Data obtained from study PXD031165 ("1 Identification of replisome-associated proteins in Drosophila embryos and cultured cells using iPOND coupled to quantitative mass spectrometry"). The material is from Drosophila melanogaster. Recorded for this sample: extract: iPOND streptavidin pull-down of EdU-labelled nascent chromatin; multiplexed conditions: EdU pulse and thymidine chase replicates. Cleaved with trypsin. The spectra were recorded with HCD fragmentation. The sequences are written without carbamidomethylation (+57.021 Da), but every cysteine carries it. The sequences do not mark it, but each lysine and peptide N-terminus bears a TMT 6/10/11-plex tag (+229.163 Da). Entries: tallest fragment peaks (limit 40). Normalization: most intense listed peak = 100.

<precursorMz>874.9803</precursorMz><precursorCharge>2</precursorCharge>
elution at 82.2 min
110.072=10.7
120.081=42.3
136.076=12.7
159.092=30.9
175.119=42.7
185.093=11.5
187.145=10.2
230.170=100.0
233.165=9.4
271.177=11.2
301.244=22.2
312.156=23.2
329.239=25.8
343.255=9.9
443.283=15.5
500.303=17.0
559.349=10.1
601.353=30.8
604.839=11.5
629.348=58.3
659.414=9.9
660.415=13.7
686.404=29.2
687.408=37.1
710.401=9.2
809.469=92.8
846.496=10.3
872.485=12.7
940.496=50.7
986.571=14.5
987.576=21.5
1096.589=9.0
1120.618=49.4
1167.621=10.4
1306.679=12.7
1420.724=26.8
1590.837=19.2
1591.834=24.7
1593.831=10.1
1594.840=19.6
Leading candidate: VNGEPVDVGAFFIR
Certainty: 99%
Mods: only the fixed ones | Chemical formula: C78[13C]4H126N19[15N]O22 | Theoretical neutral mass: 1747.9460 Da | Precursor error: +0.0 ppm | Backbone bonds with an ion: 9 of 13 | Source protein: Leucine-rich PPR motif-containing protein, mitochondrial (bsf, Q9VJ86) | Species: Drosophila melanogaster | Precursor neutral mass: 1747.946 Da
Ion assignments: 120.08 [F immonium], 175.12 [y1], 230.17 [tag ion], 271.18 [y2-NH3], 301.24 [a1], 312.16 [internal-PVD], 329.24 [b1], 443.28 [b2], 500.30 [b3], 601.35 [a4], 629.35 [b4], 710.40 [y6], 809.47 [y7], 940.50 [b7], 1096.59 [b9], 1120.62 [y10], 1167.62 [b10], 1306.68 [y12], 1420.72 [y13]